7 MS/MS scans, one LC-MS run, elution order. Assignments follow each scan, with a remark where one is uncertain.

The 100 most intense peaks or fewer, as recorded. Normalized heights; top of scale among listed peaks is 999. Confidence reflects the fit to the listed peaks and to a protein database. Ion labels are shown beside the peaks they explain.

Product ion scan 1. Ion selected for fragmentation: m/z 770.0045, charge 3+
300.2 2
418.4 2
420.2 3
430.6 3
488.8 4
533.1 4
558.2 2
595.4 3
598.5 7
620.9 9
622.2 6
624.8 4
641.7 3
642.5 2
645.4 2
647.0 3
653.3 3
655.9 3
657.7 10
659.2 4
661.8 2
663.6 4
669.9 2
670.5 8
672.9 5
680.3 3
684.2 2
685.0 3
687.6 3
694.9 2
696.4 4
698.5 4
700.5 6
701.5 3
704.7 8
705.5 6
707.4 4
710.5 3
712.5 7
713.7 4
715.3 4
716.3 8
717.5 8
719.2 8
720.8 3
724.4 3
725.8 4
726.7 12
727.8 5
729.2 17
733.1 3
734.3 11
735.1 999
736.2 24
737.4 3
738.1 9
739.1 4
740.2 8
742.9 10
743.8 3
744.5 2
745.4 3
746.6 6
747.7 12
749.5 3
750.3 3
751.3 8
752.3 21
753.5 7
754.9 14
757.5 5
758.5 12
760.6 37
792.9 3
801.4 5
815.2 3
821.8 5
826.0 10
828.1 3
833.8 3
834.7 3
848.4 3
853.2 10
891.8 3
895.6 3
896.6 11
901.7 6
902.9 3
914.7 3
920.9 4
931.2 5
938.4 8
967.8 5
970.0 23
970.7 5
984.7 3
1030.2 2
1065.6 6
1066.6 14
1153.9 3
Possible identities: no confident match

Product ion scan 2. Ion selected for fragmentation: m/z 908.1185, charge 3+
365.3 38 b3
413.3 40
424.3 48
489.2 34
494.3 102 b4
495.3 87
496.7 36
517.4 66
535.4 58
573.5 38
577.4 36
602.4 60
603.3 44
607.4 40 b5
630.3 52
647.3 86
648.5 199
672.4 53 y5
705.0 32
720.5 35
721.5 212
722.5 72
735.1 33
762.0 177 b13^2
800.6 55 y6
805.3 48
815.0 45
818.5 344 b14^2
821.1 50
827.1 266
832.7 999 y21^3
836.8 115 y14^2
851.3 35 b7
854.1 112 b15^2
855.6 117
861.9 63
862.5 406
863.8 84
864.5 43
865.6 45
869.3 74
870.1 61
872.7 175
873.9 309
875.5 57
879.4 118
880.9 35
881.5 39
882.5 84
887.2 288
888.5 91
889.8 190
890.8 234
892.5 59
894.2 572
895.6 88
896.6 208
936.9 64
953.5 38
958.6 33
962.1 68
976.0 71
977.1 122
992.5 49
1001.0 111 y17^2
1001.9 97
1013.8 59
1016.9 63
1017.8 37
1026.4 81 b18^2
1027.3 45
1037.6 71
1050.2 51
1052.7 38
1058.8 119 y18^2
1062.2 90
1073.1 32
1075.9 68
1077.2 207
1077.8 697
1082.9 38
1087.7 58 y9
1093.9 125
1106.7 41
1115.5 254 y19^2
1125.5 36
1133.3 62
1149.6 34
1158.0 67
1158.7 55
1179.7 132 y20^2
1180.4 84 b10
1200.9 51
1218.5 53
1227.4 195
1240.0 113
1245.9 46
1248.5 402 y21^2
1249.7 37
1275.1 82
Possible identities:
1) VQHELDEAEERADIAESQVNK[+43.0058]LR (0.85)
Backbone bonds with an ion: 13 of 22

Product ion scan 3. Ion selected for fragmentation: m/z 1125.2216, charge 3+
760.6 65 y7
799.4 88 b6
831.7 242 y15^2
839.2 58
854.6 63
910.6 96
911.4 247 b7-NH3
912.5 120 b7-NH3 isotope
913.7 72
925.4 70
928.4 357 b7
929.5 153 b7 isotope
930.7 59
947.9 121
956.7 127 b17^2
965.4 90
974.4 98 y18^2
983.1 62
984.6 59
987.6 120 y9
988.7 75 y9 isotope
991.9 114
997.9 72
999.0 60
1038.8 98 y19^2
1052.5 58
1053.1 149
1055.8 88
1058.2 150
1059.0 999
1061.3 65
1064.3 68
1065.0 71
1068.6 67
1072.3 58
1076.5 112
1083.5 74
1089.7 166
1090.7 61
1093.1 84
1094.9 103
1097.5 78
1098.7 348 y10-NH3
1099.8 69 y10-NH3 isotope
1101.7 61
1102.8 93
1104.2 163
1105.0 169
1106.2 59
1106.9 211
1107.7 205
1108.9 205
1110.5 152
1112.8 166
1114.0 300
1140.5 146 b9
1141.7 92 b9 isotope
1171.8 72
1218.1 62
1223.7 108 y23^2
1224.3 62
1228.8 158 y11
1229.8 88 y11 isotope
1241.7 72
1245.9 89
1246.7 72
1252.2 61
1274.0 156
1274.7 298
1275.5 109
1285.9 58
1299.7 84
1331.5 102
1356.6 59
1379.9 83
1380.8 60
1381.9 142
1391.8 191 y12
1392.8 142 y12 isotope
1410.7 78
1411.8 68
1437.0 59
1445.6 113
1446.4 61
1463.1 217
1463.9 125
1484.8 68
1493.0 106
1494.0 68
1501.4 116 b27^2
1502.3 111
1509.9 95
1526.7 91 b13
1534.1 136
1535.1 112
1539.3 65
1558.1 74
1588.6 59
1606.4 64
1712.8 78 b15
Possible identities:
1) [+57.0215]-QREEQAEPDGTEVADKAAYLQNLNSADLLK (0.35)
2) QRE[+57.0215]EQAEPDGTEVADKAAYLQNLNSADLLK (0.15)
3) QREE[+57.0215]QAEPDGTEVADKAAYLQNLNSADLLK (0.15)
4) QREEQAE[+57.0215]PDGTEVADKAAYLQNLNSADLLK (0.10)
The doubt is over which residue is modified.

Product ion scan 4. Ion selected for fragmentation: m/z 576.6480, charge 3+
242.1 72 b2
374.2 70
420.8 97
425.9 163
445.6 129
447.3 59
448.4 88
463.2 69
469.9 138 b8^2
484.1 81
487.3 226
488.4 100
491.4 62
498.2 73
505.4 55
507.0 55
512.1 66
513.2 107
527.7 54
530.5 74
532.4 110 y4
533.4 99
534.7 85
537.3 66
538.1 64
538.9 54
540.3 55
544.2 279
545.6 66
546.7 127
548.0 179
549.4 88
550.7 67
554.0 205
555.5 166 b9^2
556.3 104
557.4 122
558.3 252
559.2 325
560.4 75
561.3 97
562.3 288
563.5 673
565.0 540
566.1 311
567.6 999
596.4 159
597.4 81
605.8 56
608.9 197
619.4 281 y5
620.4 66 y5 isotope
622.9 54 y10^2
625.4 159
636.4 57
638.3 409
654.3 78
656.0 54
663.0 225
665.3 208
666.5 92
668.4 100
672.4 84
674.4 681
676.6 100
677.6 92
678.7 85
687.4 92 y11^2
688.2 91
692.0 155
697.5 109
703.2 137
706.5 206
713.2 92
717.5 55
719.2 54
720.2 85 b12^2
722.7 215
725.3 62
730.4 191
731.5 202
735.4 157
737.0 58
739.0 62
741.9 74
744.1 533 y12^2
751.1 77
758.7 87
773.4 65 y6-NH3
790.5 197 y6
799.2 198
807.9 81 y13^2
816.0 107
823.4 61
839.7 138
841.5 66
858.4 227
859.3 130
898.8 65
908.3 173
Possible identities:
1) IQLELNQVK[+43.0058]SEIDR (0.80)

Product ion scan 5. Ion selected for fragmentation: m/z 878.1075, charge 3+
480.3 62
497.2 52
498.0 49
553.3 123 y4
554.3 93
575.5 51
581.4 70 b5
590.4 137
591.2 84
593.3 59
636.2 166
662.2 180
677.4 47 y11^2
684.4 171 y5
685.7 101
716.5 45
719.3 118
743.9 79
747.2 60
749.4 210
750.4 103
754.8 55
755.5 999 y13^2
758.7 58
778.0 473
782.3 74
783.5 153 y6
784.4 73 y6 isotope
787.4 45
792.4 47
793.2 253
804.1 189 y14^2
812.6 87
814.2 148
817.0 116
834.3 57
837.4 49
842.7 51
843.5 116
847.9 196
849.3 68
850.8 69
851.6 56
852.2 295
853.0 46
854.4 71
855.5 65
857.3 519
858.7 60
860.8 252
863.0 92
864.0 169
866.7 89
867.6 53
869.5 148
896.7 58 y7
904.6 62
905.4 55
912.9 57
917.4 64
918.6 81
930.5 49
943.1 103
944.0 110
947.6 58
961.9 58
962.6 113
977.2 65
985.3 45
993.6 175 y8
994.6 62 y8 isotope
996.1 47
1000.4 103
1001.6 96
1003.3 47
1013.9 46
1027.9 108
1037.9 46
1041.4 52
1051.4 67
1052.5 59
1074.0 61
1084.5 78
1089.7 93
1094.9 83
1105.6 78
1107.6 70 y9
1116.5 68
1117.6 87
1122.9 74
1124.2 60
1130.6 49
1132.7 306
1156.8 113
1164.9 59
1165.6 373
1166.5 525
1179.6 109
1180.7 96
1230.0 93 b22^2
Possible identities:
1) C[+57.0215]IIPN[-17.0265]ETKSPGVMDNPLVMHQLR (0.70)

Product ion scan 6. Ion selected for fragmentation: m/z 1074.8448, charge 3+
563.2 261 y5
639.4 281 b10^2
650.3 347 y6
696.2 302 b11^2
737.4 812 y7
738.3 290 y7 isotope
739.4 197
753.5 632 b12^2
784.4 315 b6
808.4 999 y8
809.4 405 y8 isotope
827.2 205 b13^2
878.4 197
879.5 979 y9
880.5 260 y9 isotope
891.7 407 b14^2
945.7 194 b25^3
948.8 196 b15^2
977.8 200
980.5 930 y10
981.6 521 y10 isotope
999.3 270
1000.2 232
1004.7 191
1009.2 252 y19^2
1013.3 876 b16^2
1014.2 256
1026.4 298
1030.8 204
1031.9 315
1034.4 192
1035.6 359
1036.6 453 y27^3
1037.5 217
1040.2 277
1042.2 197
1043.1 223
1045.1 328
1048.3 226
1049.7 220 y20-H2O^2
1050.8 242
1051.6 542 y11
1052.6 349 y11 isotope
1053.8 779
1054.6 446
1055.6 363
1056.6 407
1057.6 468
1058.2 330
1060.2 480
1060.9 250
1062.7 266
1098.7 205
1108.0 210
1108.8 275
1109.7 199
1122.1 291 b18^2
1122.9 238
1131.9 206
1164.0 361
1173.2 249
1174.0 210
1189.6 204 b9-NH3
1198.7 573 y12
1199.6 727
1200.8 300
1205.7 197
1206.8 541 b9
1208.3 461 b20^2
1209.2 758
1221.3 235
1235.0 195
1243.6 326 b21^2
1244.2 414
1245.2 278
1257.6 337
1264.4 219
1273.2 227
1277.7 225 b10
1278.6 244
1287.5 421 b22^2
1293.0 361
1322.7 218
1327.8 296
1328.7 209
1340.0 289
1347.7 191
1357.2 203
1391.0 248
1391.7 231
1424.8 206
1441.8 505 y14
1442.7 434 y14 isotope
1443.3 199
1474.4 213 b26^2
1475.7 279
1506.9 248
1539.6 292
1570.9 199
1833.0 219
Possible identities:
1) DIKEK[+57.0215]LC[+57.0215]YVALDFENEM[+15.9949]ATAASSSSLEK (0.20)
2) DIK[+57.0215]EKLC[+57.0215]YVALDFENEM[+15.9949]ATAASSSSLEK (0.20)
3) D[+57.0215]IKEKLC[+57.0215]YVALDFENEM[+15.9949]ATAASSSSLEK (0.15)
4) DIKE[+57.0215]KLC[+57.0215]YVALDFENEM[+15.9949]ATAASSSSLEK (0.15)
The doubt is over which residue is modified.

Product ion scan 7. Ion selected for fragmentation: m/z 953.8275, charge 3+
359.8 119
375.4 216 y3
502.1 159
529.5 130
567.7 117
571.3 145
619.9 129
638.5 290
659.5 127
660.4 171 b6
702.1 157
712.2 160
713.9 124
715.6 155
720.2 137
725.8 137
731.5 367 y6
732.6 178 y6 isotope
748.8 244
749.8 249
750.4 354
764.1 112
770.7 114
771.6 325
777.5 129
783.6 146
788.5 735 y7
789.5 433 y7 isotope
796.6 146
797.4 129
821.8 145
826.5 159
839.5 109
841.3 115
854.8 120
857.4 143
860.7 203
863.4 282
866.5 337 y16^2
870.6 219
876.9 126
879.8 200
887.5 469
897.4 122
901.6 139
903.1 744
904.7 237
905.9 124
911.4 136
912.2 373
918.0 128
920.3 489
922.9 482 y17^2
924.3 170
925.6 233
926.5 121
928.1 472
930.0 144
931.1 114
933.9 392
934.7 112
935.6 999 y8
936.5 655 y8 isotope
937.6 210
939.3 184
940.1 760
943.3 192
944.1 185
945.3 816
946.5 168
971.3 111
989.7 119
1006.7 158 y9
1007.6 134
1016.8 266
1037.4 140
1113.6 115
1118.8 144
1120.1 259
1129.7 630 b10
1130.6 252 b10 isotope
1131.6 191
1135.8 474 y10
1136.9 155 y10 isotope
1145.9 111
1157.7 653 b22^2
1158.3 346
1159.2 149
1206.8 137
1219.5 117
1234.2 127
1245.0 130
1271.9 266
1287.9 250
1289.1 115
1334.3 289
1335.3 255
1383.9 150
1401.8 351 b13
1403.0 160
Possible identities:
1) MQGTLEDQIISANPLLEAFGNAK[+43.0058]TVR (0.90)
Backbone bonds with an ion: 11 of 25

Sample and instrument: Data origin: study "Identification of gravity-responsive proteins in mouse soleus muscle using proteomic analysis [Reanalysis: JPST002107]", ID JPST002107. Source organism: Mus musculus. Conditions of this sample: strain: C57BL/6J; material: soleus muscle; treatment: hindlimb unloading. The sample was digested using trypsin. The peptides were measured on LTQ Orbitrap Elite. The fragment scans are low resolution (about ±0.5 m/z).